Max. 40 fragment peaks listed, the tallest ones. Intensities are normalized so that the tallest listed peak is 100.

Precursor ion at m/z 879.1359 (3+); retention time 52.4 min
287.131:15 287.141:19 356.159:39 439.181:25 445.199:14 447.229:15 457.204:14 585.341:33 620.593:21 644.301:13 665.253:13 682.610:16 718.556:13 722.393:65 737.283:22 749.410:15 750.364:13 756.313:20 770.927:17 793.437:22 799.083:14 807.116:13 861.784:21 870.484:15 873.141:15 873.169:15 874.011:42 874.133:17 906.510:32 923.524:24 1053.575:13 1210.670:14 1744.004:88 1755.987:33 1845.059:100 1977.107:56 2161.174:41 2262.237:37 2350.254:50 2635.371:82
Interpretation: TNASTGQMTPATSGVLLVLAHPALER, probability 90%
Mods: none
Calculated monoisotopic mass: 2634.3799 Da
Explained intensity: 52%
Cleavages seen: 10 of 25
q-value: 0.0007
Neutral mass: 2634.386 Da
Fragment annotation: 287.131 = b3, 356.159 = b4-H2O, 457.204 = b5-H2O, 585.341 = y5, 722.393 = y6, 793.437 = y7, 873.141 = prec-H2O 3+, 906.510 = y8, 1210.670 = y24 2+, 1744.004 = y17, 1845.059 = y18, 2161.174 = y21, 2262.237 = y22, 2635.371 = prec

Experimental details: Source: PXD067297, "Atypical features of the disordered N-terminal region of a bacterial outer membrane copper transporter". The sample material stems from Caulobacter vibrioides NA1000. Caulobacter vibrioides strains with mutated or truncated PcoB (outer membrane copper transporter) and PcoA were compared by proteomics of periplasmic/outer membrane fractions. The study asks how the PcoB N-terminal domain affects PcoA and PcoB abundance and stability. Sample details: strain: NA1000; medium: PYE. Protease for the digest: trypsin. MS/MS acquired on timsTOF Pro.